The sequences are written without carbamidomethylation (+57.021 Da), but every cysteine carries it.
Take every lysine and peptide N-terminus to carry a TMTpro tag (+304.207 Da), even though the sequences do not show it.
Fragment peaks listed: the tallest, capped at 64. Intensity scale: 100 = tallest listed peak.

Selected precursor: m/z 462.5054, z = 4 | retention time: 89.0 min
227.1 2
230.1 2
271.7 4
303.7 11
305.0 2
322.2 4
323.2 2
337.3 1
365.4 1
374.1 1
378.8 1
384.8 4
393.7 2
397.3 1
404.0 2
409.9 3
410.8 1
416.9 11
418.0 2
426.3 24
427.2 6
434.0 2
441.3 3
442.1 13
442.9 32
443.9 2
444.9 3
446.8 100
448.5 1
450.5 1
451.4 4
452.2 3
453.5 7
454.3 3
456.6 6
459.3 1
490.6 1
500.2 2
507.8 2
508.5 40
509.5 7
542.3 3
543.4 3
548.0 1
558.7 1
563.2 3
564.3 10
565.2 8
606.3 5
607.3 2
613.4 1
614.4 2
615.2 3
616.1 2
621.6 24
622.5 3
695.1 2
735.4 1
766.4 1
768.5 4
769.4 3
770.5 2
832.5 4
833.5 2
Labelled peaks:
322.2 y2 +FR
606.3 y4 +M(+15.99)H
303.7 y4++
832.5 y6 +PE
416.9 y6++
442.9 b2++ +FK
508.5 b3++ +M
621.6 b5++ +PE
695.1 b6++ +M(+15.99)
442.1 y3-NH3
607.3 y4 M+1
833.5 y6 M+1
Best candidate: FKMPEM(+15.99)HFR (99%)
Modified residues: oxidation on M6
Formula: C72[13C]14H133N17[15N]4O19S2
Precursor error: +2.5 ppm
Intensity explained: 36%
Bonds covered: 5 of 8
Source protein: Neuroblast differentiation-associated protein AHNAK (AHNAK, Q09666)
Protein positions: 1055-1063
Protein's organism: Homo sapiens
Precursor neutral mass: 1845.992 Da
Residues whose order the peaks leave open: F1-K2, P4-E5, F8-R9

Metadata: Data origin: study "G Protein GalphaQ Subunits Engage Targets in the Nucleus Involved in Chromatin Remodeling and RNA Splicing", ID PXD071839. Species: Homo sapiens. The proteins had been digested by trypsin. The spectra come from Orbitrap Fusion, and fragmentation was by CID. Expect fragment mass errors of up to 0.5 m/z.